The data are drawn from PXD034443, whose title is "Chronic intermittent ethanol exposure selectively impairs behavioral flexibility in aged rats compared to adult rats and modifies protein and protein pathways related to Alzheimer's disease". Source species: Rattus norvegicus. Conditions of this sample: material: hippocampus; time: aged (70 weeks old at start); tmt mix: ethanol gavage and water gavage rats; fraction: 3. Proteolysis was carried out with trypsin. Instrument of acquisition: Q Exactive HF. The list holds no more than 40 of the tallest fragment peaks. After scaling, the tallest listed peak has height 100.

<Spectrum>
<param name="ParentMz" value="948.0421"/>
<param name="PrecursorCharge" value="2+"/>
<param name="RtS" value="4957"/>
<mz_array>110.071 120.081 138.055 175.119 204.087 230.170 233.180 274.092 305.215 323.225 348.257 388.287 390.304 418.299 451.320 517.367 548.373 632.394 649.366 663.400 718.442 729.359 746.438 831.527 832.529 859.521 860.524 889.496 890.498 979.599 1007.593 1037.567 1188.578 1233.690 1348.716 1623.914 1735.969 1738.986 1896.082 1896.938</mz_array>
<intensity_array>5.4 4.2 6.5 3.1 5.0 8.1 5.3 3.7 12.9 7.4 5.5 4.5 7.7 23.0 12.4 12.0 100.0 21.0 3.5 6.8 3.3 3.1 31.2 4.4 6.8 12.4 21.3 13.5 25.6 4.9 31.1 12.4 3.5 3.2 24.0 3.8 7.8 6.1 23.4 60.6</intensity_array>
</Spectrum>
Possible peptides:
- [+304.2071]-LVDNIFPEDPK[+304.2071]: secure
Modifications: a TMTpro tag on the N-terminus and a TMTpro tag on K11
Calculated mass: 1894.0697 Da
Bond coverage: 9 of 10
Source protein: EFR3 homolog A (Efr3a, A0ABK0LXL3)
Location: 46-56
Observed mass: 1894.070 Da
Fragment assignments:
548.373  y2
746.438  b4
418.299  b1
632.394  b3
889.496  y5
305.215  whole tag
859.521  b5
451.320  y1
517.367  b2
390.304  a1
663.400  y3
831.527  a5
120.081  immonium F
718.442  a4